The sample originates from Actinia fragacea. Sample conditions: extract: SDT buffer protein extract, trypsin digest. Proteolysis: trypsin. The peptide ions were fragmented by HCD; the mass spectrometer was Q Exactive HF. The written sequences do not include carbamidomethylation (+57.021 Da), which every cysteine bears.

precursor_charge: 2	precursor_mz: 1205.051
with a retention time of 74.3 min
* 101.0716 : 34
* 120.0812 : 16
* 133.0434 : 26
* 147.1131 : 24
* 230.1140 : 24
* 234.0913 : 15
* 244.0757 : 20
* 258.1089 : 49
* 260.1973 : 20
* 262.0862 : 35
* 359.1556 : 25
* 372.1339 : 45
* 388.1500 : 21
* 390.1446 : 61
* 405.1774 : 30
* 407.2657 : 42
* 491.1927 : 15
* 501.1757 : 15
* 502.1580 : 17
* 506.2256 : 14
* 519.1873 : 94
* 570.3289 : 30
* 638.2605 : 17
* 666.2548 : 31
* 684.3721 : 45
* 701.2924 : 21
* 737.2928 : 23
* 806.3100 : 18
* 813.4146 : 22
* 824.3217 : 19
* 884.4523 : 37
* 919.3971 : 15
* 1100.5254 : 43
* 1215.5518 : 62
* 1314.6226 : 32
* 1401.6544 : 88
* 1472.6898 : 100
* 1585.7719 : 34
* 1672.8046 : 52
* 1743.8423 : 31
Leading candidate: CTQEFASLASVDSEAENYFIK (99%)
Mods: only the fixed ones; Protein: Uncharacterized protein LOC116297793 (LOC116297793, A0A6P8IB26); Position in protein: 239-259; Order taken from the database: C1-T2, S13-E14
Fragment ions:
* 101.0716 : 34 (immonium Q)
* 120.0812 : 16 (immonium F)
* 133.0434 : 26 (a(1))
* 147.1131 : 24 (y(1))
* 230.1140 : 24 (internal TQ)
* 234.0913 : 15 (a(2))
* 244.0757 : 20 (b(2)-H2O)
* 258.1089 : 49 (internal QE)
* 260.1973 : 20 (y(2))
* 262.0862 : 35 (b(2))
* 359.1556 : 25 (internal TQE)
* 372.1339 : 45 (b(3)-H2O)
* 388.1500 : 21 (?)
* 390.1446 : 61 (b(3))
* 405.1774 : 30 (internal QEF)
* 407.2657 : 42 (y(3))
* 491.1927 : 15 (a(4))
* 501.1757 : 15 (b(4)-H2O)
* 502.1580 : 17 (b(4)-NH3)
* 506.2256 : 14 (internal TQEF)
* 519.1873 : 94 (b(4))
* 570.3289 : 30 (y(4))
* 638.2605 : 17 (a(5))
* 666.2548 : 31 (b(5))
* 684.3721 : 45 (y(5))
* 701.2924 : 21 (?)
* 737.2928 : 23 (b(6))
* 806.3100 : 18 (b(7)-H2O)
* 813.4146 : 22 (y(6))
* 824.3217 : 19 (b(7))
* 884.4523 : 37 (y(7))
* 919.3971 : 15 (b(8)-H2O)
* 1100.5254 : 43 (y(9))
* 1215.5518 : 62 (y(10))
* 1314.6226 : 32 (y(11))
* 1401.6544 : 88 (y(12))
* 1472.6898 : 100 (y(13))
* 1585.7719 : 34 (y(14))
* 1672.8046 : 52 (y(15))
* 1743.8423 : 31 (y(16))